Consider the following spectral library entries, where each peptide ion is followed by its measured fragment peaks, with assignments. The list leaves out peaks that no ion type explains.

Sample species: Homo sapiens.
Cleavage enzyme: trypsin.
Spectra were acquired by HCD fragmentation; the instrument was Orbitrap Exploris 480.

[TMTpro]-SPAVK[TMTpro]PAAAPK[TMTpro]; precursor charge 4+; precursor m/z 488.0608
1. 115.087=0.044 int AA-CO
2. 141.102=0.336 int PA-CO
3. 143.082=0.020 int AA
4. 169.097=0.584 int PA
5. 240.134=0.560 int PAA
6. 274.690=0.366 y2++
7. 305.215=0.697 cleaved tag
8. 311.172=0.101 int PAAA
9. 364.252=0.042 a1+
10. 392.247=0.464 b1+
11. 434.292=0.019 y1-NH3+
12. 451.320=0.768 y1+
13. 461.304=0.140 a2+
14. 530.363=0.040 y2-H2O+
15. 532.338=0.048 a3+
16. 546.357=0.953 b5++
17. 548.373=1.000 y2+
18. 560.336=0.781 b3+
19. 601.399=0.069 y3-H2O+
20. 619.410=0.091 y3+
21. 659.405=0.157 b4+
22. 665.920=0.020 b8++
23. 666.421=0.022 b8++ M+1
24. 672.435=0.024 y4-H2O+
25. 690.446=0.069 y4+
26. 700.468=0.100 int PAVK[TMTpro]
27. 858.538=0.032 y6+
Estimated confidence: very high, 99%

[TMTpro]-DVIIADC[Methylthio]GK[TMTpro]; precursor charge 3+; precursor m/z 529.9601
1. 157.134=0.071 int IA-CO
2. 185.129=0.099 int IA
3. 300.155=0.068 int IAD
4. 305.215=0.323 cleaved tag
5. 420.241=0.505 b1+
6. 451.320=0.296 y1+
7. 491.318=0.113 a2+
8. 508.342=0.463 y2+
9. 519.310=1.000 b2+
10. 604.399=0.138 a3+
11. 632.394=0.980 b3+
12. 657.340=0.112 y3+
13. 717.487=0.056 a4+
14. 745.479=0.102 b4+
15. 772.368=0.075 y4+
16. 843.404=0.058 y5+
Estimated confidence: very high, 99%

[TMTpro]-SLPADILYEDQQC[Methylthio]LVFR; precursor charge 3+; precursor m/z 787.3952
1. 120.081=0.067 immonium F
2. 136.076=0.623 immonium Y
3. 158.093=0.055 y1-NH3+
4. 175.119=0.296 y1+
5. 244.094=0.067 int DQ
6. 249.160=0.072 int LY-CO
7. 265.119=0.050 int YE-CO
8. 277.155=0.060 int LY
9. 284.124=0.499 int PAD
10. 293.113=0.062 int YE
11. 305.162=0.078 y2-NH3+
12. 305.215=0.057 cleaved tag
13. 322.188=0.243 y2+
14. 372.151=0.072 int DQQ
15. 392.247=0.309 b1+
16. 421.256=0.130 y3+
17. 477.336=0.178 a2+
18. 487.319=0.086 b2-H2O+
19. 505.331=1.000 b2+
20. 673.424=0.093 b4+
21. 683.338=0.177 y5+
22. 794.373=0.049 y6-NH3+
23. 811.396=0.125 y6+
24. 873.539=0.065 a6+
25. 901.530=0.341 b6+
26. 922.431=0.092 y7-NH3+
27. 939.454=0.327 y7+
28. 1014.616=0.075 b7+
29. 1054.483=0.181 y8+
30. 1183.525=0.158 y9+
31. 1184.529=0.162 y9+ M+1
32. 1346.591=0.207 y10+
33. 1459.682=0.054 y11+
Estimated confidence: very high, 99%

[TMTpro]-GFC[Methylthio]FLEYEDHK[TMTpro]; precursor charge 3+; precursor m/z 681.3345
1. 110.071=0.398 immonium H
2. 120.081=0.679 immonium F
3. 136.076=1.000 immonium Y
4. 294.693=0.090 y2++
5. 305.215=0.472 cleaved tag
6. 362.236=0.103 b1+
7. 451.320=0.982 y1+
8. 481.311=0.056 a2+
9. 509.305=0.343 b2+
10. 588.377=0.138 y2+
11. 658.302=0.412 b3+
12. 703.407=0.082 y3+
13. 777.373=0.158 a4+
14. 805.370=0.290 b4+
15. 918.453=0.144 b5+
16. 1047.494=0.156 b6+
Estimated confidence: very high, 99%

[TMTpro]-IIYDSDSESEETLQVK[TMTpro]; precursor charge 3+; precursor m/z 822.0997
1. 136.076=0.332 immonium Y
2. 305.214=0.333 cleaved tag
3. 390.303=0.125 a1+
4. 418.298=0.529 b1+
5. 451.320=1.000 y1+
6. 531.383=0.529 b2+
7. 550.388=0.436 y2+
8. 661.422=0.231 y3-NH3+
9. 678.448=0.245 y3+
10. 694.448=0.150 b3+
11. 809.474=0.303 b4+
12. 896.506=0.130 b5+
13. 1011.533=0.310 b6+
14. 1080.557=0.109 b7-H2O+
15. 1098.566=0.134 b7+
16. 1227.610=0.126 b8+
Estimated confidence: very high, 99%